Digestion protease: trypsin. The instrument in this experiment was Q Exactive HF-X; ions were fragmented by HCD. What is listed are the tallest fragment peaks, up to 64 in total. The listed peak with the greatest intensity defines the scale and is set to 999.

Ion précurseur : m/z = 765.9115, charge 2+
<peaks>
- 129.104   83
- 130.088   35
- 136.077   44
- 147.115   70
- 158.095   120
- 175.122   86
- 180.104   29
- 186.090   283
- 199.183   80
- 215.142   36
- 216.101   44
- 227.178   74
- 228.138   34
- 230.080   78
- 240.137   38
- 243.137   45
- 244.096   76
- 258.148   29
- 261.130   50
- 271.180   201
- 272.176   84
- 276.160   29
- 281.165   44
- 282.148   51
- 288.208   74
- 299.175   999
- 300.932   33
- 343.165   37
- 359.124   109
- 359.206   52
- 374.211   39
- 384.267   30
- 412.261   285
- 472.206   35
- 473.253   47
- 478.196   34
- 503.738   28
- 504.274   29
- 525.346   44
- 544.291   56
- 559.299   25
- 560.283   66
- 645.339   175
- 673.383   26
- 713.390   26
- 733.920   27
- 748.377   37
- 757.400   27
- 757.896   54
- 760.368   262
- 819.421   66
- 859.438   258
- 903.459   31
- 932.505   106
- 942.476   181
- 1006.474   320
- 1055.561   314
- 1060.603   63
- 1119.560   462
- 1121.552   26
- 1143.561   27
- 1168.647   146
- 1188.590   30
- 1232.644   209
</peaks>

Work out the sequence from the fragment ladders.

A precursor at m/z 765.9115 with charge 2+ means a neutral mass of 1529.808 Da.

The y-ion series, read from the C-terminus, with a start of 19.018 (water plus a proton):
y1 175.122: +156.104 = R
y2 272.176: +97.054 = P
y3 359.206: +87.030 = S
y4 473.253: +114.047 = N
y5 544.291: +71.038 = A
y6 645.339: +101.048 = T
y7 760.368: +115.029 = D
y8 859.438: +99.070 = V
y9 1006.474: +147.036 = M(+15.99)
y10 1119.560: +113.086 = L/I
y11 1232.644: +113.084 = L/I
MH+ exceeds the last y ion by 298.17, corresponding to unidentified residues

The b series is read from the N-terminus and starts from a proton (1.007):
b2 186.090: +185.083 = a mass that would fit A + N, or G + Q
b3 299.175: +113.085 = L/I
b4 412.261: +113.086 = L/I
b5 525.346: +113.085 = L/I

Together the steps give <gap 185.083>LLLM[+15.9949]VDTANSPR, with each open stretch written as its mass. Read L as L or I.

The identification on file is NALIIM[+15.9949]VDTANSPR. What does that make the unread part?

The gap of 185.083 is NA, calculated 185.080.
The peptide's calculated mass is 1529.787 Da.

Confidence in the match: 0.99
Interpreted peaks:
* 175.122 = y_1
* 272.176 = y_2
* 359.206 = y_3
* 473.253 = y_4
* 544.291 = y_5
* 645.339 = y_6
* 760.368 = y_7
* 859.438 = y_8
* 1006.474 = y_9
* 503.738 = y_9^2+
* 1119.560 = y_10
* 560.283 = y_10^2+
* 1232.644 = y_11
* 186.090 = b_2
* 299.175 = b_3
* 412.261 = b_4
* 525.346 = b_5
* 942.476 = y_9-CH4SO
* 1055.561 = y_10-CH4SO
* 1168.647 = y_11-CH4SO
* 281.165 = b_3-H2O
* 282.148 = b_3-NH3
* 158.095 = a_2
* 271.180 = a_3
* 384.267 = a_4
* 757.400 = p-NH3^2+
* 199.183 = int(LI-CO)
* 227.178 = int(LI)
* 261.130 = int(IM[+15.9949])
Another precursor seems to contribute: NDELKLTVDDLEK (2+, m/z 766.41): y_1 147.115, b_2 230.080, y_2 276.160, b_3 359.124, b_4 472.206, y_4 504.274, b_6 713.390, y_7 819.421, y_8 932.505, y_9 1060.603, b_10 1143.561